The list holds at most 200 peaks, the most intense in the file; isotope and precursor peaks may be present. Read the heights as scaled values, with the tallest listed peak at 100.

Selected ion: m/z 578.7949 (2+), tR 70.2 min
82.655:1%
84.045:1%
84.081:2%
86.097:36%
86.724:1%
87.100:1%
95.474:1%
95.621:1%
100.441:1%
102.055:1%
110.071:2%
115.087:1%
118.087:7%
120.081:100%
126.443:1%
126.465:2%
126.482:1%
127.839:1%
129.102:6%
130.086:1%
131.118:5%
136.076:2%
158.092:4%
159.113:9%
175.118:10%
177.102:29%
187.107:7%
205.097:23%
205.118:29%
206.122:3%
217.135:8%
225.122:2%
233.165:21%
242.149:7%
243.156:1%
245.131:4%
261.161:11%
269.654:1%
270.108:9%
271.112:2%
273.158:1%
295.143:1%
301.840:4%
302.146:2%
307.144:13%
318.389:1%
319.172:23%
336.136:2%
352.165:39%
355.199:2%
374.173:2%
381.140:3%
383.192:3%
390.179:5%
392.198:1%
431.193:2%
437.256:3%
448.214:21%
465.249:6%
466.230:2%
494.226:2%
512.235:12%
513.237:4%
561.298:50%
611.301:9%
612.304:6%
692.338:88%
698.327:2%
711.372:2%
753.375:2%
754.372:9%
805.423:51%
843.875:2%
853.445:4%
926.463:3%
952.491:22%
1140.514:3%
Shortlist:
#1 GFFLMIEGSR - 99%
Formula: C53H81N13O14S
Precursor error: +0.5 ppm
Explained intensity: 73%
Backbone bonds with an ion: 7 of 9
Protein: Alkaline phosphatase (SMACR_01952, A0A8S8ZLL2)
Protein positions: 339-348
Protein's organism: Sordaria macrospora
Measured neutral mass: 1155.575 Da
Ions assigned: 84.045 = Imm-E-H2O | 86.097 = Imm-L/I | 87.100 = Imm-L/I iso1 | 102.055 = Imm-E | 120.081 = Imm-F | 158.092 = y1-NH3+ | 175.118 = y1+ | 177.102 = a2+ | 205.097 = b2+ | 217.135 = internal-LM-CO | 233.165 = internal-FL-CO | 245.131 = internal-LM | 261.161 = internal-FL | 295.143 = internal-FF | 302.146 = y3-NH3+ | 319.172 = y3+ | 352.165 = b3+ | 374.173 = internal-MIE | 392.198 = internal-FLM | 431.193 = internal-MIEG | 437.256 = a4+ | 448.214 = y4+ | 465.249 = b4+ | 561.298 = y5+ | 692.338 = y6+ | 805.423 = y7+ | 952.491 = y8+

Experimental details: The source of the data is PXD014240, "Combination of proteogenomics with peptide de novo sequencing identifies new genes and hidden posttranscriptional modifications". The sample originates from Sordaria macrospora. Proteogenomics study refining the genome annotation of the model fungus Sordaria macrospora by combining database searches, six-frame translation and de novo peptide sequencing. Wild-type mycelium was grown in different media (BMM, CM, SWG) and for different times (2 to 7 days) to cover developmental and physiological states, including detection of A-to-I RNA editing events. Digestion: trypsin.